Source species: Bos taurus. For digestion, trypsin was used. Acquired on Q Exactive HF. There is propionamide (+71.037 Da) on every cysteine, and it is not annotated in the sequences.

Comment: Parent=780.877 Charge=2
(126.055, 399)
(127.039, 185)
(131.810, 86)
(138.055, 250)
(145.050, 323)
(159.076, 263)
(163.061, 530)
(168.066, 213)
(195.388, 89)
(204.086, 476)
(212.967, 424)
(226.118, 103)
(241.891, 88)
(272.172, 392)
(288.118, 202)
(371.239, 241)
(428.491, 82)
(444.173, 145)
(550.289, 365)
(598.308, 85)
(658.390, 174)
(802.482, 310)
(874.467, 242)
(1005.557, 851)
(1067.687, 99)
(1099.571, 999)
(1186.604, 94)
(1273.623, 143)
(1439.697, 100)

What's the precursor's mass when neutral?
1559.739 Da; that is (m/z − 1.00728) times 2.

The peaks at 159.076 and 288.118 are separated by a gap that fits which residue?
Delta = 129.042; match: glutamate (E) (residue mass 129.043).

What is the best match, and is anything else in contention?
SAESSPQSETSVVPR
Est. probability: 99%

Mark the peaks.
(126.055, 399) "?"
(127.039, 185) "?"
(131.810, 86) "?"
(138.055, 250) "?"
(145.050, 323) "?"
(159.076, 263) "b2"
(163.061, 530) "?"
(168.066, 213) "?"
(195.388, 89) "?"
(204.086, 476) "?"
(212.967, 424) "?"
(226.118, 103) "internal-PQ"
(241.891, 88) "?"
(272.172, 392) "y2"
(288.118, 202) "b3"
(371.239, 241) "y3"
(428.491, 82) "?"
(444.173, 145) "b5-H2O"
(550.289, 365) "y10^2+"
(598.308, 85) "?"
(658.390, 174) "y6"
(802.482, 310) "?"
(874.467, 242) "y8"
(1005.557, 851) "?"
(1067.687, 99) "?"
(1099.571, 999) "y10"
(1186.604, 94) "y11"
(1273.623, 143) "y12"
(1439.697, 100) "?"

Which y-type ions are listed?
y2, y3, y6, y8, y10, y11 and y12.